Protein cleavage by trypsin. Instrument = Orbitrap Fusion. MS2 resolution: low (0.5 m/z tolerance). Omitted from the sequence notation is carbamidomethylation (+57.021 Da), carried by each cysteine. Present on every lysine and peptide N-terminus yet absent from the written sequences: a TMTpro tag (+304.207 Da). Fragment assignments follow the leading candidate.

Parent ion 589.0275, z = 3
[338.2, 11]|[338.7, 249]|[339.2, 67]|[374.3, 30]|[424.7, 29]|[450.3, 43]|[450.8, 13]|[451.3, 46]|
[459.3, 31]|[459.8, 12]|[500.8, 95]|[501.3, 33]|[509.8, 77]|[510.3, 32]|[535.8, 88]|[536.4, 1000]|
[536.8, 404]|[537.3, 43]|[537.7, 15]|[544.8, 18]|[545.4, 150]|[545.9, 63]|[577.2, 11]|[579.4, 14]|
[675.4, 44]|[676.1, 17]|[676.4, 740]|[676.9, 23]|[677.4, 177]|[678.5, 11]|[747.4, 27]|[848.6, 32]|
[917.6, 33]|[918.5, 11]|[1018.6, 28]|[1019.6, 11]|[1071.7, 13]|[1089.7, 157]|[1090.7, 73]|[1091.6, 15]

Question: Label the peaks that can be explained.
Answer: 536.4 -> b8-18^2 | 676.4 -> y3 | 338.7 -> y3^2 | 1089.7 -> b8 | 545.4 -> b8^2 | 500.8 -> b7-18^2 | 509.8 -> b7^2 | 1090.7 -> b8+i | 451.3 -> y1 | 450.3 -> b6-18^2 | 917.6 -> b6 | 848.6 -> y5 | 459.3 -> b6^2 | 374.3 -> y4^2 | 424.7 -> y5^2 | 1018.6 -> b7 | 747.4 -> y4 | 579.4 -> y2 | 1019.6 -> b7+i | 918.5 -> b6+i

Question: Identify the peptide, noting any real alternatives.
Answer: ELLGTVTAPQK
ID confidence: 99%

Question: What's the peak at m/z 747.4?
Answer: m/z 747.4 is identified as y4, representing the last 4 residues (APQK), charge 1+.

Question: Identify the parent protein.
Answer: Serpin family F member 1 (SERPINF1, F6ZGR2), residues 124 to 134; the same sequence is also encoded elsewhere (other genes: 1).

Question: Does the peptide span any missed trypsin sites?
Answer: Missed sites: 0.